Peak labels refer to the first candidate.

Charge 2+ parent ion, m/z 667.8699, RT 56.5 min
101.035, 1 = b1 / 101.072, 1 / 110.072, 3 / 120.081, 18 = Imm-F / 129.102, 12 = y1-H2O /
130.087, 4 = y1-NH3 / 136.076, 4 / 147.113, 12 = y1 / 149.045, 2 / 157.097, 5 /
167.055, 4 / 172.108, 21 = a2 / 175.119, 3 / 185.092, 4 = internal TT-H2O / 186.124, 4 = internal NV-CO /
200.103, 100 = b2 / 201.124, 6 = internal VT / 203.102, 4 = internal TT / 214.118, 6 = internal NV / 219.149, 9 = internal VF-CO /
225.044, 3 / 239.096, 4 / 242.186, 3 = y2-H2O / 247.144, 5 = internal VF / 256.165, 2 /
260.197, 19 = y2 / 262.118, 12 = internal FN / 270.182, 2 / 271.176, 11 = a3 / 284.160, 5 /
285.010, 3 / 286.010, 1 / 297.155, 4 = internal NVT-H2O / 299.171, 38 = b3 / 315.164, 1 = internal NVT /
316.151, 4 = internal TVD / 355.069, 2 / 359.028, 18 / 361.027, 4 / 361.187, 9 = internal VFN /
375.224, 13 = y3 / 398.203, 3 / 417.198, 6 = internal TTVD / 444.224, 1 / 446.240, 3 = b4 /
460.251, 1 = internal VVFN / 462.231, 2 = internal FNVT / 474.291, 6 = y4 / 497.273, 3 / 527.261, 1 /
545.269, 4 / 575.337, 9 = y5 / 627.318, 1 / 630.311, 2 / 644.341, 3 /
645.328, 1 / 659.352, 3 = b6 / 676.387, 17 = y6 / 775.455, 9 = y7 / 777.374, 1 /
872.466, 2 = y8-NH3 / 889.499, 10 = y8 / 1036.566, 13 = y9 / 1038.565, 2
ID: (carb)-GVVFNVTTVDLK
Match confidence: 99%
Calculated monoisotopic mass: 1333.7242 Da
Explained intensity: 82%
Backbone bonds with an ion: 11 of 11
Observed mass: 1333.725 Da

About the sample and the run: Organism of origin: Homo sapiens. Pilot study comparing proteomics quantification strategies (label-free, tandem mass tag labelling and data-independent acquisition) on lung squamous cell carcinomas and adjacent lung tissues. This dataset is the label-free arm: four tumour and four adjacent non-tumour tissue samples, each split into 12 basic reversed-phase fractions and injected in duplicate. Experimental condition: material: lung tissue; clinical group: adjacent non-tumor lung; method: label-free LC-MS/MS, Q Exactive, basic reversed-phase fractionation; fraction: bRPLC fraction 12. Protein digestion was performed with trypsin. Peptide fragmentation: HCD.